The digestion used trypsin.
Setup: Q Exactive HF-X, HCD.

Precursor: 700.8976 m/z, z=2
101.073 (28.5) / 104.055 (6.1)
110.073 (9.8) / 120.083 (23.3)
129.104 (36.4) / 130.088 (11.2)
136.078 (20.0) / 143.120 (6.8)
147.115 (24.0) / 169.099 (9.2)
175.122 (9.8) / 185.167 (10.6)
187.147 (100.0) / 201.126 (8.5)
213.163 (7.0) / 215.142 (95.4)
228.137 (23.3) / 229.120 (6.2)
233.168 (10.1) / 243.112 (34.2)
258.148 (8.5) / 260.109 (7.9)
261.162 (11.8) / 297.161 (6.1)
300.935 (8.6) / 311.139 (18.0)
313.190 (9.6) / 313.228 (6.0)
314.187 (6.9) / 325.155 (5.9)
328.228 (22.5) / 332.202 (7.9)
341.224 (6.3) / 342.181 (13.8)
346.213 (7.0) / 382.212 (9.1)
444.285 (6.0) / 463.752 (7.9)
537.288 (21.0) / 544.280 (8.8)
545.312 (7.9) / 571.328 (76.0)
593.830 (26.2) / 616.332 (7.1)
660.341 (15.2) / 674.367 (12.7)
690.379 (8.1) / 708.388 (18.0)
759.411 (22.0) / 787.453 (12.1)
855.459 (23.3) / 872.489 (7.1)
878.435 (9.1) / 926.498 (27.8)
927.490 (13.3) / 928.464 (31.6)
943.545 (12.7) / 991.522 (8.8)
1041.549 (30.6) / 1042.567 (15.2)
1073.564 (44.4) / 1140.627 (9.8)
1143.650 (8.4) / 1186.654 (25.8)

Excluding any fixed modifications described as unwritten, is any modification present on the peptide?
No reportable modification.

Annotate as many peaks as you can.
a2 (187.147); b2 (215.142); y5 (571.328); y9 (1073.564); y1-H2O (129.104); imm(Q) (101.073); y8 (926.498); y10^2 (593.830); y10 (1186.654); y1 (147.115); y7 (855.459); imm(F) (120.083); b3 (328.228); y9^2 (537.288); y6 (708.388); int IF (261.162); y1-NH3 (130.088); int IF-CO (233.168); imm(H) (110.073); y2-NH3 (258.148); int IFA (332.202); y8^2 (463.752); y3 (346.213); int PQA (297.161)

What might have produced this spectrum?
TIIFAFHPQAQK
Est. probability: 0.99
Alternatives: none

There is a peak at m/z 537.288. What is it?
The peak at m/z 537.288 belongs to y9^2, i.e. the last 9 residues (FAFHPQAQK), charge 2+.

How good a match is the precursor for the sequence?
Referenced to the computed m/z of 700.8879, the error is +13.9 ppm.

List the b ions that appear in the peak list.
b2 and b3.

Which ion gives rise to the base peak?
The peak at m/z 187.147 belongs to a2, i.e. the first 2 residues (TI), charge 1+, minus CO.